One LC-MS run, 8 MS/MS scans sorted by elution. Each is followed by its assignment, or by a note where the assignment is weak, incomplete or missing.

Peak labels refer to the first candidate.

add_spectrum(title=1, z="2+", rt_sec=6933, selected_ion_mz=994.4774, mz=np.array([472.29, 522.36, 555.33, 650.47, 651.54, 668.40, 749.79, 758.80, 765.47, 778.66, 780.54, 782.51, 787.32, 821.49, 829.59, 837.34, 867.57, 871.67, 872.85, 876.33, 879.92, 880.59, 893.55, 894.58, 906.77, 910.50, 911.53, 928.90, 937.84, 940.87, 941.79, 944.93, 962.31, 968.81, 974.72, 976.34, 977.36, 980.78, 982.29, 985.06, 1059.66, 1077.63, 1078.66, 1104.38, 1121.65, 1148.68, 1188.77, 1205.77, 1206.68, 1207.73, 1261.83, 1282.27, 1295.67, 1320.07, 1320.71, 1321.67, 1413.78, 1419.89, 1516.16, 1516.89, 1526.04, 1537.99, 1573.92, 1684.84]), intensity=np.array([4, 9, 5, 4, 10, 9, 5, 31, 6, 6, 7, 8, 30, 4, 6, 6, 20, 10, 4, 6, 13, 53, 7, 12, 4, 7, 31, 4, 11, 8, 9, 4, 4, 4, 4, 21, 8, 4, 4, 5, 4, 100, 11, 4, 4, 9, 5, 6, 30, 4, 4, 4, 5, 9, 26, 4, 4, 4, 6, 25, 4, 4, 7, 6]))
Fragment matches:
- y4, 522.36
- y5, 651.54
- y6, 780.54
- y7, 867.57
- y9, 1077.63
- y10, 1206.68
- y11, 1320.71
- y12, 1419.89
- y13, 1516.89
- y13++, 758.80
- y14, 1573.92
- y14++, 787.32
- y15++, 880.59
- y16++, 937.84
- b4, 472.29
- b6, 668.40
- b7, 782.51
- b8, 911.53
- b10, 1121.65
- b15, 1684.84
- y9-H2O, 1059.66
- y10-H2O, 1188.77
- y15-H2O++, 871.67
- b6-H2O, 650.47
- b7-NH3, 765.47
- b8-H2O, 893.55
- b8-NH3, 894.58
- y9 iso1, 1078.66
- y10 iso1, 1207.73
- y11 iso1, 1321.67
Rank 1: IDWGPVNQ(deam)PISEEAFER
Reliability: high
Not ruled out: IDWGPVN(deam)QPISEEAFER - very low
These differ only in where the modification sits.
Molecular formula: C89H130N22O30
Theoretical neutral mass: 1986.9323 Da
Precursor mass error: +4.0 ppm
Bond coverage: 13 of 16
Protein: Phosphoenolpyruvate carboxykinase (ATP) (pckA, P54418)
Residues: 73-89
Taxon: Bacillus subtilis

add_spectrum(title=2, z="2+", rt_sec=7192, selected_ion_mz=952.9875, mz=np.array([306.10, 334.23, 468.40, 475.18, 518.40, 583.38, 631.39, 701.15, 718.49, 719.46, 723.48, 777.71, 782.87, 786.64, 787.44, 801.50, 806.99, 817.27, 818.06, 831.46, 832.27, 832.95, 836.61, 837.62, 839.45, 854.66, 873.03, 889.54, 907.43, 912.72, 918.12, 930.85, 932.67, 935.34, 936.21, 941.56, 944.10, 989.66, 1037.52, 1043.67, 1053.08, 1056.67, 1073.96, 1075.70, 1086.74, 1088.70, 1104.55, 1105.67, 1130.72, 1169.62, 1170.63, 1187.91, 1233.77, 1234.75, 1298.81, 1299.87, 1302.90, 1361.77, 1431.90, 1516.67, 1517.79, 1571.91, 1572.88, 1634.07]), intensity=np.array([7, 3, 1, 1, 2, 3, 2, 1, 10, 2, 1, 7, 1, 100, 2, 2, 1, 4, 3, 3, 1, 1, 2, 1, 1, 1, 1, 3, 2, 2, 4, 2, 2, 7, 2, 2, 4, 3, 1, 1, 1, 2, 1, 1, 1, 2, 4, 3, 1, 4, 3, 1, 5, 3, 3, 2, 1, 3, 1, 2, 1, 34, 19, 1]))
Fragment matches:
- y4, 518.40
- y5, 631.39
- y6, 718.49
- y7, 831.46
- y9, 989.66
- y10, 1104.55
- y11, 1233.77
- y12, 1361.77
- y14, 1571.91
- y14++, 786.64
- b2, 334.23
- b10-H2O, 1169.62
- precursor-H2O++, 944.10
- y6 iso1, 719.46
- y7 iso1, 832.27
- y10 iso1, 1105.67
- y11 iso1, 1234.75
- y14 iso1, 1572.88
Rank 1: (cam)-YIPLQEDGTISLEDVR
Reliability: moderate
Not ruled out: n/a

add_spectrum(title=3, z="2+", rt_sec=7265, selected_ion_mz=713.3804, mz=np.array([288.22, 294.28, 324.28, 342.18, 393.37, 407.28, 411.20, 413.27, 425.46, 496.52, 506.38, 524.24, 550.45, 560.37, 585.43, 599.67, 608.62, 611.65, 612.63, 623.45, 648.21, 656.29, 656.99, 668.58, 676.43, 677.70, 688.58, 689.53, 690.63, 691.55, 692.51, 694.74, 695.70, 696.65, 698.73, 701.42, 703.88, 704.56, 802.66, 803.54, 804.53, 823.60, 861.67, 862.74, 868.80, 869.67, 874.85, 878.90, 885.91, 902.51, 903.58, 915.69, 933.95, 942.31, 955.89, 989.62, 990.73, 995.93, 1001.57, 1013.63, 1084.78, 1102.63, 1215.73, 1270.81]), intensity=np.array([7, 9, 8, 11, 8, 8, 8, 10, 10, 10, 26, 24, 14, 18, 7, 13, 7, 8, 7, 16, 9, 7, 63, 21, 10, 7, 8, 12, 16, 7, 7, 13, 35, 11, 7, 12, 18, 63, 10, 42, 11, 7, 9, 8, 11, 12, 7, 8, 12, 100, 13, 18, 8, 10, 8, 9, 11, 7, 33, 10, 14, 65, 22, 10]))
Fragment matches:
- y2, 342.18
- y3, 413.27
- y4, 560.37
- y5, 689.53
- y6, 803.54
- y7, 902.51
- y8, 1001.57
- y9, 1102.63
- y10, 1215.73
- y10++, 608.62
- y11++, 656.99
- b4, 425.46
- b6, 623.45
- b9, 1013.63
- b10, 1084.78
- b11, 1270.81
- b4-H2O, 407.28
- b5-H2O, 506.38
- a5, 496.52
- precursor-H2O++, 704.56
- y6 iso1, 804.53
- y7 iso1, 903.58
Rank 1: LPITVVNEFAWH
Reliability: very high
Not ruled out: n/a
Molecular formula: C69H100N16O17
Theoretical neutral mass: 1424.7452 Da
Precursor mass error: +0.7 ppm
Bond coverage: 11 of 11
Protein: Phosphoenolpyruvate carboxykinase (ATP) (pckA, P54418)
Residues: 119-130
Taxon: Bacillus subtilis

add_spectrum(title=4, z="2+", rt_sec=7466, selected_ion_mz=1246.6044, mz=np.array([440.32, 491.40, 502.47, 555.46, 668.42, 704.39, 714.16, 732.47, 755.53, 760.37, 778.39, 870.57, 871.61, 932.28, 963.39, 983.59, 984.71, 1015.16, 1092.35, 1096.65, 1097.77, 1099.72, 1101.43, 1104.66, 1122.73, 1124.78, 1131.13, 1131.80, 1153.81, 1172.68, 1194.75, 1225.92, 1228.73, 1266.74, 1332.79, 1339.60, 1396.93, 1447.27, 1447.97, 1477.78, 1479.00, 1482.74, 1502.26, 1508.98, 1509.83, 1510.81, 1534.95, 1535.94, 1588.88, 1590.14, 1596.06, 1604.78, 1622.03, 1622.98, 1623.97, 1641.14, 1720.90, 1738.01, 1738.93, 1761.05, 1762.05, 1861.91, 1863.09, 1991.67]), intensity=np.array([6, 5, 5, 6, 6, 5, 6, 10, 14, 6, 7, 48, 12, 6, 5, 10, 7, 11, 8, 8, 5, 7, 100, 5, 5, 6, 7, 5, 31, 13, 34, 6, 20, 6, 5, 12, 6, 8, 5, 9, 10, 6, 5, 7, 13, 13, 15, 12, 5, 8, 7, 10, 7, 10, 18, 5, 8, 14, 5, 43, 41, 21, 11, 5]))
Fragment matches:
- y5, 555.46
- y6, 668.42
- y7, 755.53
- y8, 870.57
- y9, 983.59
- y10, 1096.65
- y11, 1153.81
- y12, 1266.74
- y14, 1477.78
- y15, 1534.95
- y17, 1761.05
- y18, 1861.91
- y21++, 1101.43
- b4, 502.47
- b6, 732.47
- b12, 1339.60
- b13, 1396.93
- b14, 1509.83
- b15, 1622.98
- b16, 1738.01
- y21-H2O++, 1092.35
- b15-H2O, 1604.78
- b16-NH3, 1720.90
- a6, 704.39
- y8 iso1, 871.61
- y9 iso1, 984.71
- y10 iso1, 1097.77
- b14 iso1, 1510.81
- y15 iso1, 1535.94
- b16 iso1, 1738.93
- y17 iso1, 1762.05
- y18 iso1, 1863.09
Rank 1: MC(cam)PIETPEGPNIGLIN(deam)SLSSYAK
Reliability: very high
Not ruled out: n/a
Molecular formula: C108H174N26O37S2
Theoretical neutral mass: 2491.1975 Da
Precursor mass error: -1.3 ppm
Bond coverage: 14 of 22
Protein: DNA-directed RNA polymerase subunit beta (rpoB, P37870)
Residues: 514-536
Taxon: Bacillus subtilis

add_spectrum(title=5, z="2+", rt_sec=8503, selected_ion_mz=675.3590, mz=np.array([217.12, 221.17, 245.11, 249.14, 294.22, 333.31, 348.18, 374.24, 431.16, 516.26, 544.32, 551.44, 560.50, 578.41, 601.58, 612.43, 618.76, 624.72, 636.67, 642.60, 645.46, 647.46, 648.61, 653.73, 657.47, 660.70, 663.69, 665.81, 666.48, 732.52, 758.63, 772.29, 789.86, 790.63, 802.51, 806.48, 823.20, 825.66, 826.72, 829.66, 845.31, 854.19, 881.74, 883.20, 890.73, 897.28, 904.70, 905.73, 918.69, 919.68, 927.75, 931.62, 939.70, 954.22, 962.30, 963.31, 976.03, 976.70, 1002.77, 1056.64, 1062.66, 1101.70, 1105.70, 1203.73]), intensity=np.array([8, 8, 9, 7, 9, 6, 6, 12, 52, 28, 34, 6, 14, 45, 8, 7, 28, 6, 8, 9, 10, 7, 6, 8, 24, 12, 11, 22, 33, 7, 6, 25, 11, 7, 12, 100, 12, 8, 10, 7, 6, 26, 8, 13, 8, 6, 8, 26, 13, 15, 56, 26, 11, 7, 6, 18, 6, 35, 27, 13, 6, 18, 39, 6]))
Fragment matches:
- y2, 294.22
- y5, 578.41
- y7, 806.48
- y8, 919.68
- y9, 976.70
- y10, 1105.70
- b2, 245.11
- b3, 374.24
- b4, 431.16
- b5, 544.32
- b8, 829.66
- b10, 1056.64
- b11, 1203.73
- a2, 217.12
- a5, 516.26
- precursor-H2O++, 666.48
Rank 1: (+26)-FAEGIEVGQVFK
Reliability: high
Not ruled out: n/a
Theoretical neutral mass: 1348.7027 Da
Precursor mass error: +0.6 ppm
Bond coverage: 8 of 11
Protein: Proline--tRNA ligase (proS, O31755)
Residues: 402-413
Taxon: Bacillus subtilis

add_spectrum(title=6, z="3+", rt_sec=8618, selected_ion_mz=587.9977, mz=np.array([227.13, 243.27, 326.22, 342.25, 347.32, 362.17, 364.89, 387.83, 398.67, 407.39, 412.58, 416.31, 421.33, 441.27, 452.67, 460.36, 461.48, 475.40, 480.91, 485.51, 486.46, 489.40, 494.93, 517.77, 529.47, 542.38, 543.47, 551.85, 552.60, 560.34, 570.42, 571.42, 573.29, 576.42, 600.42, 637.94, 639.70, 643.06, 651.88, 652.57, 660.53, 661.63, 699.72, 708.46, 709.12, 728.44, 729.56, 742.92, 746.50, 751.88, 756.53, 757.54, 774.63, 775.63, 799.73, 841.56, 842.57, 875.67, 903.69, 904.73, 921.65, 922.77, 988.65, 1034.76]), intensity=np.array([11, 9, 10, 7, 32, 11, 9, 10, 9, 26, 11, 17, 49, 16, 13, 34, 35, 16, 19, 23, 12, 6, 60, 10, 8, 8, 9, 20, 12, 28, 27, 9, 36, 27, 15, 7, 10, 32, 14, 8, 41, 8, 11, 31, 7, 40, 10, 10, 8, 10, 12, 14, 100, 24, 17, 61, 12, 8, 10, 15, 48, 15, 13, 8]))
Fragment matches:
- y3, 347.32
- y4, 460.36
- y6, 660.53
- y7, 774.63
- y7++, 387.83
- y8, 921.65
- y8++, 461.48
- y9, 1034.76
- y9++, 517.77
- y11++, 639.70
- b5, 600.42
- b6, 728.44
- b6++, 364.89
- b7, 841.56
- b7++, 421.33
- b8, 988.65
- b8++, 494.93
- b9++, 551.85
- b11++, 651.88
- b12++, 708.46
- y7-H2O, 756.53
- y7-NH3, 757.54
- b11-H2O++, 643.06
- b14-H2O++, 799.73
- y6 iso1, 661.63
- b6 iso1, 729.56
- y7 iso1, 775.63
- b7 iso1, 842.57
- y8 iso1, 922.77
Rank 1: (cam)-GKELDQLFNSILSLK
Reliability: very low
Not ruled out: GK(cam)ELDQLFNSILSLK - very low; GKE(cam)LDQLFNSILSLK - very low
These differ only in where the modification sits.

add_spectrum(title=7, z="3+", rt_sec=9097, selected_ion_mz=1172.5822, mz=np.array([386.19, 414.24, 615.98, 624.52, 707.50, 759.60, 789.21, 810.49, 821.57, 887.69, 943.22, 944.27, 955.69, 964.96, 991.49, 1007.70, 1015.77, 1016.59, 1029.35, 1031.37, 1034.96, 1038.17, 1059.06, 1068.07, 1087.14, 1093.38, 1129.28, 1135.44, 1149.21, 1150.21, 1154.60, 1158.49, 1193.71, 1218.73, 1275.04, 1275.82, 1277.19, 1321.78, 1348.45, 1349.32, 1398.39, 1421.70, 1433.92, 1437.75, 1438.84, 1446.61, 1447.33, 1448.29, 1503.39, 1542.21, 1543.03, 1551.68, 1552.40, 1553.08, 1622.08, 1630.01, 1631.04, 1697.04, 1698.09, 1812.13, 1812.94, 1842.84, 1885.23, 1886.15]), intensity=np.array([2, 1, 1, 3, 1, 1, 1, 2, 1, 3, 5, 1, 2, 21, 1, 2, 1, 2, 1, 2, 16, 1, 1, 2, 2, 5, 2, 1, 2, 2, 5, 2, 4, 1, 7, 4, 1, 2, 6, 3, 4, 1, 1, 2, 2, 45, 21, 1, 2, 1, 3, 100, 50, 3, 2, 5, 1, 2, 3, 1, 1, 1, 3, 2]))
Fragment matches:
- y7, 887.69
- y16, 1885.23
- y16++, 943.22
- y20++, 1158.49
- y21++, 1193.71
- y24++, 1398.39
- y25++, 1446.61
- y25+++, 964.96
- y27++, 1551.68
- y27+++, 1034.96
- y28+++, 1068.07
- y29++, 1630.01
- y29+++, 1087.14
- b6, 624.52
- y27-H2O++, 1543.03
- y16 iso1, 1886.15
Rank 1: AWGVPIPVFYAEN(deam)GEPVITDETIEHVSELFR
Reliability: low
Not ruled out: n/a

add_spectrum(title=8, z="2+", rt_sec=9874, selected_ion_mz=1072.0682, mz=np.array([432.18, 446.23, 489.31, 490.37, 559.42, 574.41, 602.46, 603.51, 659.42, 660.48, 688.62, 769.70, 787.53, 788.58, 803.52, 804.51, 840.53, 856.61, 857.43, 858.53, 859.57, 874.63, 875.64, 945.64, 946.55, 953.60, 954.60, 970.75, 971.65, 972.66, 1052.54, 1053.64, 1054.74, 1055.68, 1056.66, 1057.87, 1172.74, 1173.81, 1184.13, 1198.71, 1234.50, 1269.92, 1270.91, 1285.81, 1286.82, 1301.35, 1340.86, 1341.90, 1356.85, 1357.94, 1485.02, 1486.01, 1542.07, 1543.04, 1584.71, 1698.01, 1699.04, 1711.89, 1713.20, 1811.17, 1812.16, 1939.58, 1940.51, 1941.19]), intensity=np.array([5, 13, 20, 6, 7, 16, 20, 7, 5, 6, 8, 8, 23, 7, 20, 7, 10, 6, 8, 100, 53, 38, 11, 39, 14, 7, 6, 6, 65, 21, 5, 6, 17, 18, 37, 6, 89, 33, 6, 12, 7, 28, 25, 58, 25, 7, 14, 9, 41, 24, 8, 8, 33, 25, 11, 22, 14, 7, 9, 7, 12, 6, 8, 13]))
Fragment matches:
- y4, 446.23
- y5, 559.42
- y6, 688.62
- y7, 803.52
- y8, 874.63
- y9, 945.64
- y11, 1172.74
- y12, 1285.81
- y13, 1356.85
- y14, 1485.02
- y15, 1542.07
- b4, 489.31
- b5, 602.46
- b6, 659.42
- b7, 787.53
- b8, 858.53
- b9, 971.65
- b11, 1198.71
- b12, 1269.92
- b13, 1340.86
- b16, 1698.01
- b17, 1811.17
- y10-H2O, 1055.68
- y10-NH3, 1056.66
- b7-H2O, 769.70
- b8-H2O, 840.53
- b9-H2O, 953.60
- b10-NH3, 1053.64
- a5, 574.41
- b4 iso1, 490.37
- b5 iso1, 603.51
- b7 iso1, 788.58
- y7 iso1, 804.51
- b8 iso1, 859.57
- y8 iso1, 875.64
- y9 iso1, 946.55
- b9 iso1, 972.66
- y11 iso1, 1173.81
- b12 iso1, 1270.91
- y12 iso1, 1286.82
- b13 iso1, 1341.90
- y13 iso1, 1357.94
- y14 iso1, 1486.01
- y15 iso1, 1543.04
- b16 iso1, 1699.04
Rank 1: (+26)-LYEGIGQAIVQAADEILEGK
Reliability: high
Not ruled out: n/a
Theoretical neutral mass: 2142.1208 Da
Precursor mass error: +0.5 ppm
Bond coverage: 13 of 19
Protein: Aspartate ammonia-lyase (ansB, P26899)
Residues: 69-88
Taxon: Bacillus subtilis

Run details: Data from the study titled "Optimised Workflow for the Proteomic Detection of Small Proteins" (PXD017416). This sample is of Bacillus subtilis subsp. subtilis str. 168 origin. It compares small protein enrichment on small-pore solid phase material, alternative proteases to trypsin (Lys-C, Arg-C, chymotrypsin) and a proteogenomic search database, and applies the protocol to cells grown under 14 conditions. Sample details: strain: 168 trp+; material: cells; extract: trypsin digest; method: LTQ Orbitrap Elite, CID. The peptides come from proteins digested with trypsin. Fragmentation used: CID. Low-resolution MS/MS; allow 0.5 m/z on fragment masses.